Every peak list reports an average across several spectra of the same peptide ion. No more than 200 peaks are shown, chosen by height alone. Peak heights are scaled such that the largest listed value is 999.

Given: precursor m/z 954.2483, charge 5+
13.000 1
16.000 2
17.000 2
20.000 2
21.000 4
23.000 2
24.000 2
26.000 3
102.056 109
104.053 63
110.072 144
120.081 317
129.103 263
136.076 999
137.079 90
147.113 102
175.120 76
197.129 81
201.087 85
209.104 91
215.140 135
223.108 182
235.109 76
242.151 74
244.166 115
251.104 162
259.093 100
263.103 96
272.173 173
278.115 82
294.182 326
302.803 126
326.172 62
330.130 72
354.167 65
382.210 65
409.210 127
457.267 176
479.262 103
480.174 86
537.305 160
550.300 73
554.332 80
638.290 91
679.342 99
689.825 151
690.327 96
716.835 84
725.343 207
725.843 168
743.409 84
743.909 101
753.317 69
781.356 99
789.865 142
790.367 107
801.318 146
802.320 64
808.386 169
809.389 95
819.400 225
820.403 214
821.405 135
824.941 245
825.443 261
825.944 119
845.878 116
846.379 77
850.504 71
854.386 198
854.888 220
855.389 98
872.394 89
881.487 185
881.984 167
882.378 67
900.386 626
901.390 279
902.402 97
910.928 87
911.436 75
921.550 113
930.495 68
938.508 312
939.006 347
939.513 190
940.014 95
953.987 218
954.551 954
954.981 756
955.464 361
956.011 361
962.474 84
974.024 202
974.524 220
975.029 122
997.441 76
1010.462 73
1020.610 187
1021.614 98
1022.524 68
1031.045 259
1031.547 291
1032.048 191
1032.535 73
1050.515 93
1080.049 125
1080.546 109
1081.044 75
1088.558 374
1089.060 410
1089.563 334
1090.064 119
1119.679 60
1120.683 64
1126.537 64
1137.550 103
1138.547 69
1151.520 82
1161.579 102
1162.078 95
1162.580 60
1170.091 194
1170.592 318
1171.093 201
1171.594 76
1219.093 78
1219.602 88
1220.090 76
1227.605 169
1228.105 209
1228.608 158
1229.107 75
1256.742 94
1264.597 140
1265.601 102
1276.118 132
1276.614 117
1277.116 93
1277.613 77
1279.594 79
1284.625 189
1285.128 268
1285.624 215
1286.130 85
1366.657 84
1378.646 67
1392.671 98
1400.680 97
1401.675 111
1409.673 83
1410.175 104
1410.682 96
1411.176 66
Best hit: FDGNTEHVPPGLNAEELESYNDYDNANLYNDHVVASLIKDFK (confidence 99%)
Modifications: none; Formula: C211H308N54O73; Theoretical neutral mass: 4766.2049 Da; Residues whose order the peaks leave open: F1-D2, G3-H7, P10-G11, S19-Y20, N30-D31, S36-I38
Peak assignments: 102.056 -> imm(E) | 110.072 -> imm(H) | 120.081 -> imm(F) | 129.103 -> y_1-H2O | 136.076 -> imm(Y) | 137.079 -> imm(Y)+i | 147.113 -> y_1 | 197.129 -> VP internal | 201.087 -> AE internal | 223.108 -> SY-CO internal | 235.109 -> a_2 | 251.104 -> SY internal | 259.093 -> EE internal | 263.103 -> b_2 | 278.115 -> YN internal | 294.182 -> y_2 | 330.130 -> AEE internal | 382.210 -> PGLN internal | 409.210 -> y_3 | 479.262 -> PPGLN internal | 480.174 -> SYND internal | 537.305 -> y_4 | 550.300 -> y_14³⁺ | 689.825 -> b_13²⁺ | 690.327 -> b_13²⁺+i | 716.835 -> b_14-NH3²⁺ | 725.343 -> b_14²⁺ | 725.843 -> b_14²⁺+i | 743.409 -> y_13²⁺ | 743.909 -> y_13²⁺+i | 781.356 -> b_15-NH3²⁺ | 789.865 -> b_15²⁺ | 790.367 -> b_15²⁺+i | 801.318 -> b_7 | 802.320 -> b_7+i | 824.941 -> y_14²⁺ | 825.443 -> y_14²⁺+i | 825.944 -> y_14²⁺+2i | 845.878 -> b_16-NH3²⁺ | 846.379 -> b_16-NH3²⁺+i | 850.504 -> y_7 | 854.386 -> b_16²⁺ | 854.888 -> b_16²⁺+i | 855.389 -> b_16²⁺+2i | 872.394 -> a_8 | 881.487 -> y_15²⁺ | 881.984 -> y_15²⁺+i | 882.378 -> b_8-H2O | 900.386 -> b_8 | 901.390 -> b_8+i | 902.402 -> b_8+2i | 910.928 -> b_17²⁺ | 911.436 -> b_17²⁺+i | 921.550 -> y_8 | 938.508 -> y_16²⁺ | 939.006 -> y_16²⁺+i | 939.513 -> y_16²⁺+2i | 940.014 -> y_16²⁺+3i | 974.024 -> y_17²⁺ | 974.524 -> y_17²⁺+i | 975.029 -> y_17²⁺+2i | 997.441 -> b_9 | 1010.462 -> b_19-NH3²⁺ | 1020.610 -> y_9 | 1021.614 -> y_9+i | 1022.524 -> y_18-NH3²⁺ | 1031.045 -> y_18²⁺ | 1031.547 -> y_18²⁺+i | 1032.048 -> y_18²⁺+2i | 1032.535 -> y_18²⁺+3i | 1080.049 -> y_19-NH3²⁺ | 1080.546 -> y_19-NH3²⁺+i | 1081.044 -> y_19-NH3²⁺+2i | 1088.558 -> y_19²⁺ | 1089.060 -> y_19²⁺+i | 1089.563 -> y_19²⁺+2i | 1090.064 -> y_19²⁺+3i | 1119.679 -> y_10 | 1120.683 -> y_10+i | 1151.520 -> b_11 | 1161.579 -> y_20-NH3²⁺ | 1162.078 -> y_20-NH3²⁺+i | 1162.580 -> y_20-NH3²⁺+2i | 1170.091 -> y_20²⁺ | 1170.592 -> y_20²⁺+i | 1171.093 -> y_20²⁺+2i | 1171.594 -> y_20²⁺+3i | 1219.093 -> y_21-NH3²⁺ | 1219.602 -> y_21-NH3²⁺+i | 1220.090 -> y_21-NH3²⁺+2i | 1227.605 -> y_21²⁺ | 1228.105 -> y_21²⁺+i | 1228.608 -> y_21²⁺+2i | 1229.107 -> y_21²⁺+3i | 1256.742 -> y_11 | 1264.597 -> b_12 | 1265.601 -> b_12+i | 1276.118 -> y_22-NH3²⁺ | 1276.614 -> y_22-NH3²⁺+i | 1277.116 -> y_22-NH3²⁺+2i | 1277.613 -> y_22-NH3²⁺+3i | 1284.625 -> y_22²⁺ | 1285.128 -> y_22²⁺+i | 1285.624 -> y_22²⁺+2i | 1286.130 -> y_22²⁺+3i | 1378.646 -> b_13 | 1400.680 -> y_24-H2O²⁺ | 1409.673 -> y_24²⁺ | 1410.175 -> y_24²⁺+i | 1410.682 -> y_24²⁺+2i | 1411.176 -> y_24²⁺+3i

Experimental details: The biological material was derived from Escherichia coli. Ions fragmented via HCD.